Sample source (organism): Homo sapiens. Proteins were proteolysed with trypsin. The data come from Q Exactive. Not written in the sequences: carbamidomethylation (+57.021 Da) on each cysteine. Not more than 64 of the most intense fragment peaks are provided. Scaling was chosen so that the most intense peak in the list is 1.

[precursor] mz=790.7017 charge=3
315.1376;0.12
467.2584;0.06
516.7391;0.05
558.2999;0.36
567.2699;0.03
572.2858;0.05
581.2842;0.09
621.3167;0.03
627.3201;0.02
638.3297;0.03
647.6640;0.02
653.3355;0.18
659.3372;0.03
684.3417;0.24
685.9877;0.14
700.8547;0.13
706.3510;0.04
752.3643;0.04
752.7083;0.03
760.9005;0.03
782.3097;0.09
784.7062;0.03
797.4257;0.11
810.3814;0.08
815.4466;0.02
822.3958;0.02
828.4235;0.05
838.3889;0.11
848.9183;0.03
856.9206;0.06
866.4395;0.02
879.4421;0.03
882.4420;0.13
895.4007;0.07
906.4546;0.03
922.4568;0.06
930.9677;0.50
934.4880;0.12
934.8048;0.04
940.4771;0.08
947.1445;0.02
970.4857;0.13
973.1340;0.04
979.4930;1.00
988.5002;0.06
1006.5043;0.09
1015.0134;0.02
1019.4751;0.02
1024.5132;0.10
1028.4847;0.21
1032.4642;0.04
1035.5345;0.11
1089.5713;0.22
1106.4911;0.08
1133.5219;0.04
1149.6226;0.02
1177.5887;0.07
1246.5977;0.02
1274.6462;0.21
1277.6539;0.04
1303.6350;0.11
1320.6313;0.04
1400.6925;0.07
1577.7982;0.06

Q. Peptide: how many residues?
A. 22 residues in total.

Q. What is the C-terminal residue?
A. That is arginine (R).

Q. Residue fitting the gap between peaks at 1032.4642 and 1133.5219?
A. That is a gap of 101.0577, so it matches threonine (T) (residue mass 101.0477).

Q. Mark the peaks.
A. 558.2999 [y5], 782.3097 [y7 +GS[+79.9663]], 895.4007 [y8 +L], 1032.4642 [y9 +H], 516.7391 [y9++], 1133.5219 [y10 +T], 567.2699 [y10++], 1246.5977 [y11 +L], 838.3889 [y16++], 1028.4847 [y19++ +PPW], 627.3201 [y6-H3PO4], 684.3417 [y7-H3PO4], 797.4257 [y8-H3PO4], 934.4880 [y9-H3PO4], 1035.5345 [y10-H3PO4], 1277.6539 [y12-H3PO4], 760.9005 [y15-H3PO4++], 1577.7982 [y16-H3PO4], 882.4420 [y17-H3PO4++], 930.9677 [y18-H3PO4++], 979.4930 [y19-H3PO4++], 1019.4751 [y19-H2O++], 1015.0134 [y20-H3PO4++], 1106.4911 [b11-H2O], 1320.6313 [b13-H2O], 906.4546 [b18-H3PO4++], 784.7062 [precursor-H2O+++]

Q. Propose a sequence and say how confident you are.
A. QDAPPWGSGVELTHLGS[+79.9663]PSAQR (prob. 0.99)

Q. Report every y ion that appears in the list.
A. y5, y7, y8, y9, y10, y11, y16 and y19.

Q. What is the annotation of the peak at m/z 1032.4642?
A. That's y9 at m/z 1032.4642, in other words the last 9 residues (HLGSPSAQR), charge 1+.

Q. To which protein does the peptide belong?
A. PH and SEC7 domain-containing protein 4 (PSD4, Q8NDX1), residues 102 to 123.

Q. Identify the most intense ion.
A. Peak at m/z 979.4930, assigned y19-H3PO4++: the last 19 residues (PPWGSGVELTHLGSPSAQR), charge 2+ after loss of phosphoric acid.